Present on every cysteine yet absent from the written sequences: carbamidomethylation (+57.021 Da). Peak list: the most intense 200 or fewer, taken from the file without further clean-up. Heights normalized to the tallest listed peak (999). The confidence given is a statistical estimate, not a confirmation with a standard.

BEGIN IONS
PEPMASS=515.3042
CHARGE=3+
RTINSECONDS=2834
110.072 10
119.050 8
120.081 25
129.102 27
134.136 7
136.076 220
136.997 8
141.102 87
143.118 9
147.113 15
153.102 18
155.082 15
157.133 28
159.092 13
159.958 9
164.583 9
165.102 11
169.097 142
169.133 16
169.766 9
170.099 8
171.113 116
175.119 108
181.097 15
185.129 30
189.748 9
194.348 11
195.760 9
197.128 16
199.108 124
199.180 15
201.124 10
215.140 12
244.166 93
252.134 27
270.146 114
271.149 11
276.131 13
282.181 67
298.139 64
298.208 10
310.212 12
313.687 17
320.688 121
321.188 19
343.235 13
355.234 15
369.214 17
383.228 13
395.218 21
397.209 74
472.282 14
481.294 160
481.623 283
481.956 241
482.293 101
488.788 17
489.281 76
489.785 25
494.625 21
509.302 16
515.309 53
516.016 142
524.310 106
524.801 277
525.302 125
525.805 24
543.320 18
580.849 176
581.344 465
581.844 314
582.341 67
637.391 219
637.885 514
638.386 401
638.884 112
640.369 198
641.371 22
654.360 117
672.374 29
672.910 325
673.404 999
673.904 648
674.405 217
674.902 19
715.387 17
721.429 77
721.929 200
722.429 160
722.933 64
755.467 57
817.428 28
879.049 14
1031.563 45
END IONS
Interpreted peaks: [(175.12, "y1"), (489.28, "y7++"), (524.80, "y8++"), (581.34, "y9++"), (637.89, "y10++"), (673.40, "y11++"), (721.93, "y12++"), (481.62, "y12+++"), (199.11, "b2"), (270.15, "b3"), (383.23, "b4"), (1031.56, "y8-NH3"), (181.10, "b2-H2O"), (252.13, "b3-H2O"), (171.11, "a2"), (355.23, "a4"), (509.30, "parent-H2O+++"), (141.10, "internal PA-CO"), (157.13, "internal AL-CO"), (169.10, "internal PA"), (185.13, "internal AL"), (282.18, "internal PAL"), (136.08, "immonium Y"), (170.10, "internal PA M+1"), (271.15, "b3 M+1"), (481.96, "y12+++ M+1"), (482.29, "y12+++ M+2"), (489.79, "y7++ M+1"), (525.30, "y8++ M+1"), (525.81, "y8++ M+2"), (581.84, "y9++ M+1"), (582.34, "y9++ M+2"), (638.39, "y10++ M+1"), (638.88, "y10++ M+2"), (673.90, "y11++ M+1"), (674.41, "y11++ M+2"), (674.90, "y11++ M+3"), (722.43, "y12++ M+1"), (722.93, "y12++ M+2")]
Proposed peptide: TPALIALRYQLQ(deam)R (toss-up, 60%); alternatively TPALIALRYQ(deam)LQR (toss-up, 40%)

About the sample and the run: The sample derives from Homo sapiens. The protease here was trypsin. The fragmentation method was HCD.